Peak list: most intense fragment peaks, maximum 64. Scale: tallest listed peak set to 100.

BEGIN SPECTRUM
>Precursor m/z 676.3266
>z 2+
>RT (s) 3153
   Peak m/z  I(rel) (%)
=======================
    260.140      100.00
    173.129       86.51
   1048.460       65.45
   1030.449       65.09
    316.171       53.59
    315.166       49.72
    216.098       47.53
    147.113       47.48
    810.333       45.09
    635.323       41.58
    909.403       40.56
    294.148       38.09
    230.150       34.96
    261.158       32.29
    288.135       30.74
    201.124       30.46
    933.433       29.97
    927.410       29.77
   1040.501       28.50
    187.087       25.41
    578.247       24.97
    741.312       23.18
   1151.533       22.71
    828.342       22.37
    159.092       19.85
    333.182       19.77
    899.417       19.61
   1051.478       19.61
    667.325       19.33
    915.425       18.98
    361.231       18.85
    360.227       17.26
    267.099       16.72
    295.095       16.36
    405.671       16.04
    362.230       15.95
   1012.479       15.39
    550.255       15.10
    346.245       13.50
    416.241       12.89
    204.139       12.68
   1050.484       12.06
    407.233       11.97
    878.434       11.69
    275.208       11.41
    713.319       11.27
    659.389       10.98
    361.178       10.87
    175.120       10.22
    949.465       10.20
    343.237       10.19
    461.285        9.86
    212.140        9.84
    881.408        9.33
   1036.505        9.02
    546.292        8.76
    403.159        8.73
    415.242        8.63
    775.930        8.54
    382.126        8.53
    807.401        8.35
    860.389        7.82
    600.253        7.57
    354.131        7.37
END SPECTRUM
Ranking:
1. TVDSAANFGNEVK, 98%
Modified residues: none
Error: -2.2 ppm
Intensity explained: 16%
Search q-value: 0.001
Protein match: Serine/threonine-protein kinase RIO3 (A0A8R2AKY5)
Location: 539-551
Protein's organism: Bombyx mori
Measured neutral mass: 1350.639 Da
Residues the ladder does not order: T1-V2, S4-A5, N7-F8, G9-V12
Annotated peaks:
  147.113 y1
  173.129 a2
  201.124 b2
  546.292 y5
  667.325 precursor-H2O^2+
  807.401 y7
  878.434 y8
  1036.505 y10
  1151.533 y11

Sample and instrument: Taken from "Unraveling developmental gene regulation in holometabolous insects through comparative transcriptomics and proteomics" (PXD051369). Taxon: Bombyx mori. The sample: material: whole animal; time: egg, freshly laid (white); stage: egg. Protease used: trypsin. Which instrument and fragmentation? Orbitrap Exploris 480 and HCD.